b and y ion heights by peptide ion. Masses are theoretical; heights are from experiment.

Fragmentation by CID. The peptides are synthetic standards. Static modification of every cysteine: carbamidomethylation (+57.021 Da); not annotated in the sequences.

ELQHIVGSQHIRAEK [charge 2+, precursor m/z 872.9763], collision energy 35
276.155|1 = y2
347.193|1 = y3
371.193|1 = b3
389.216|1 = b7(2+)
441.251|1 = y7(2+)
484.767|1 = y8(2+)
496.762|1 = b9(2+)
503.294|5 = y4
508.251|5 = b4
513.278|1 = y9(2+)
565.291|1 = b10(2+)
616.378|3 = y5
619.354|1 = y11(2+)
621.336|11 = b5
687.884|10 = y12(2+)
699.884|3 = b12(2+)
720.404|8 = b6
735.402|6 = b13(2+)
751.913|1 = y13(2+)
753.437|5 = y6
777.425|7 = b7
799.924|26 = b14(2+)
808.455|2 = y14(2+)
864.457|100 = b8
881.495|1 = y7
968.527|3 = y8
992.516|2 = b9
1025.549|15 = y9
1124.617|22 = y10
1129.575|2 = b10
1237.701|4 = y11
1242.659|4 = b11
1374.760|2 = y12
1398.760|1 = b12
1469.797|1 = b13
1502.819|1 = y13
1598.840|1 = b14

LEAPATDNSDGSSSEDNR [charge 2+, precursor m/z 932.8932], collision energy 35
289.162|3 = y2
314.171|1 = b3
404.189|2 = y3
411.224|1 = b4
482.261|3 = b5
533.231|1 = y4
583.309|3 = b6
584.229|1 = y11(2+)
620.263|5 = y5
692.266|1 = y13(2+)
698.336|3 = b7
707.295|6 = y6
727.785|1 = y14(2+)
776.311|100 = y15(2+)
794.328|4 = y7
811.830|58 = y16(2+)
851.349|15 = y8
876.351|1 = y17(2+)
899.411|2 = b9
966.376|6 = y9
1014.437|5 = b10
1053.408|8 = y10
1071.459|1 = b11
1158.491|2 = b12
1167.451|9 = y11
1245.523|2 = b13
1282.478|10 = y12
1332.555|1 = b14
1383.526|10 = y13
1454.563|2 = y14
1461.598|2 = b15
1551.615|8 = y15
1576.625|5 = b16
1622.652|1 = y16
1690.667|1 = b17

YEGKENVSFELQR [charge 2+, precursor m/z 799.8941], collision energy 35
293.113|5 = b2
303.178|4 = y2
350.135|3 = b3
361.161|1 = b6(2+)
390.206|1 = y6(2+)
410.695|1 = b7(2+)
416.262|13 = y3
454.211|1 = b8(2+)
478.230|6 = b4
496.762|1 = y8(2+)
545.304|17 = y4
561.283|1 = y9(2+)
592.267|1 = b10(2+)
607.272|17 = b5
625.330|8 = y10(2+)
648.809|1 = b11(2+)
653.841|96 = y11(2+)
692.373|21 = y5
712.838|1 = b12(2+)
718.362|10 = y12(2+)
721.315|7 = b6
779.405|100 = y6
820.384|21 = b7
878.473|24 = y7
907.416|6 = b8
992.516|53 = y8
1054.484|5 = b9
1121.559|64 = y9
1183.527|7 = b10
1249.654|1 = y10
1296.611|3 = b11
1306.675|8 = y11
1424.669|5 = b12
1435.718|1 = y12